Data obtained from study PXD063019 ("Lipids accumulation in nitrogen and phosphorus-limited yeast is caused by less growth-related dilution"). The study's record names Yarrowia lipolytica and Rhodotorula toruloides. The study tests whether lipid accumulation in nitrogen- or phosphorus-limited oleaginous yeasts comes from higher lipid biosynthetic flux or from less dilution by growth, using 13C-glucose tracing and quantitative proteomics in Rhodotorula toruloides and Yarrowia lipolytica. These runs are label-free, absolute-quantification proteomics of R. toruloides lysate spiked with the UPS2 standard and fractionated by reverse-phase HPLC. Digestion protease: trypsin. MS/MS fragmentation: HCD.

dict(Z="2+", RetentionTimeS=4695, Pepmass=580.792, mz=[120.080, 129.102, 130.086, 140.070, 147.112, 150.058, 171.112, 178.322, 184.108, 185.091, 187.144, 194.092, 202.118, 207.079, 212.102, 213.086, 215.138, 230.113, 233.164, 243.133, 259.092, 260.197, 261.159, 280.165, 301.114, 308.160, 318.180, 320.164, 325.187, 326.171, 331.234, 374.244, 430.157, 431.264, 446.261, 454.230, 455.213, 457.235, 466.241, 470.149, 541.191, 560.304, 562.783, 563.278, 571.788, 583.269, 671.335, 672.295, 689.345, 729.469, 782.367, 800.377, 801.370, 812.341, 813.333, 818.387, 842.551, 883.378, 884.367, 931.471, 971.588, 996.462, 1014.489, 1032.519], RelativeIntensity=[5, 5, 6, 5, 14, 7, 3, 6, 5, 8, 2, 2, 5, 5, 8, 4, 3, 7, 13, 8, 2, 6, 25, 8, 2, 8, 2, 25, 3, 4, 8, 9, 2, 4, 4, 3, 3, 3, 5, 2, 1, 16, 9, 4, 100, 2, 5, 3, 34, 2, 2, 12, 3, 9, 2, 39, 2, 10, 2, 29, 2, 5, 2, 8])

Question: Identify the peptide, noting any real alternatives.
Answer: QTLEENDALK (prob. 99%)

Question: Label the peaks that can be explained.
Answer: [(571.788, "prec-H2O^2+"), (818.387, "y7"), (689.345, "y6"), (931.471, "y8"), (560.304, "y5"), (147.112, "y1"), (800.377, "y7-H2O"), (883.378, "b8-H2O"), (812.341, "b7-H2O"), (243.133, "int LE"), (331.234, "y3"), (212.102, "b2-H2O"), (1032.519, "y9"), (230.113, "b2"), (260.197, "y2"), (130.086, "y1-NH3"), (996.462, "b9-H2O"), (129.102, "y1-H2O"), (671.335, "y6-H2O"), (202.118, "a2"), (466.241, "y8^2+"), (326.171, "b3-NH3"), (213.086, "b2-NH3"), (446.261, "y4"), (215.138, "int TL"), (455.213, "b4-NH3"), (325.187, "b3-H2O"), (457.235, "y8-H2O^2+"), (454.230, "b4-H2O"), (187.144, "int TL-CO"), (813.333, "b7-NH3"), (259.092, "int EE"), (301.114, "int NDA"), (583.269, "b5-H2O"), (884.367, "b8-NH3"), (430.157, "int ENDA")]

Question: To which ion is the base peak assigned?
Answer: The m/z 571.788 peak is prec-H2O^2+, meaning the whole peptide after loss of water.

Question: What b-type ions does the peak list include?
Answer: b2.

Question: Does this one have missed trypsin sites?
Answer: No missed cleavages.

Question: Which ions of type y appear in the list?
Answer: y1, y2, y3, y4, y5, y6, y7, y8 and y9.